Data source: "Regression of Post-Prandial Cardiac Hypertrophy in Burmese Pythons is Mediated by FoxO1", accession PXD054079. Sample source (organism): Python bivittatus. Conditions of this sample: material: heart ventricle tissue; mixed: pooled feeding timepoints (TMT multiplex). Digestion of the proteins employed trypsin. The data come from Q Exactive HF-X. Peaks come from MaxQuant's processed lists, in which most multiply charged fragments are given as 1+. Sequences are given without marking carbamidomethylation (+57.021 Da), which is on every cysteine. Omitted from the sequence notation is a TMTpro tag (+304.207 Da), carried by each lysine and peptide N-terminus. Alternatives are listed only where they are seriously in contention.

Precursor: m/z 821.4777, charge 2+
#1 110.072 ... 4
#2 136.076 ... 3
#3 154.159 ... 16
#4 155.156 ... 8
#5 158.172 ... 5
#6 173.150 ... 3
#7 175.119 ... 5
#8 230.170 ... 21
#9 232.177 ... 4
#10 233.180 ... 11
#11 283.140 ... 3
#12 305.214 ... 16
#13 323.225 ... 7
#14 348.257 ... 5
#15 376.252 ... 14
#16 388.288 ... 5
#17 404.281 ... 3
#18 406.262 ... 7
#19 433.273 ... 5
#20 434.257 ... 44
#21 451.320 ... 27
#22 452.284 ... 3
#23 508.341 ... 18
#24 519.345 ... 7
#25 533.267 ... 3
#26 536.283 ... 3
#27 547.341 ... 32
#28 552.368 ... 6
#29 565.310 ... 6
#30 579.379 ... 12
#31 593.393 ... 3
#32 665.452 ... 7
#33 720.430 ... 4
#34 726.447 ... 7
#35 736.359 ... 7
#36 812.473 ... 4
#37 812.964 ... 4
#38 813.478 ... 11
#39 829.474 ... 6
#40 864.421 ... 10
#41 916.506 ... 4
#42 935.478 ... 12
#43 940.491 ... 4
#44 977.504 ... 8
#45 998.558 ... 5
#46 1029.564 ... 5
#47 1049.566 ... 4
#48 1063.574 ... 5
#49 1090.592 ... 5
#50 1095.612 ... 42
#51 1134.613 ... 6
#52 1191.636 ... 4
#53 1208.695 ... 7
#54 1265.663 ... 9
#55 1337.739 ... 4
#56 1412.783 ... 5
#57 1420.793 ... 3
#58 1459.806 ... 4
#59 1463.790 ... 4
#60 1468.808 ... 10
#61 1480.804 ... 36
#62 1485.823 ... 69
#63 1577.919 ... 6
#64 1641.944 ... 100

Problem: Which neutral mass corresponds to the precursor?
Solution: First m/z − 1.00728, then × 2: 1640.941 Da.

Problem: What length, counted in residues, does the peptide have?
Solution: 10 residues long.

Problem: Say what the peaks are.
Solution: internal PGQ at 283.14, cleaved tag at 305.21, a1 at 406.26, b1 at 434.26, y1 at 451.32, y2 at 508.34, a2 at 519.35, b2 at 547.34, y3 at 579.38, y4 at 726.45, precursor-H2O 2+ at 812.47, precursor-NH3 2+ at 812.96, y5 at 813.48, b5 at 829.47, b6 at 916.51, y7 at 998.56, b7 at 1063.57, y8 at 1095.61, b8 at 1134.61, b9 at 1191.64, y9 at 1208.70, precursor at 1641.94

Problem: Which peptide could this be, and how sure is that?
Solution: ELPGQSFAGK
Probability correct: 99%
Competing matches: none close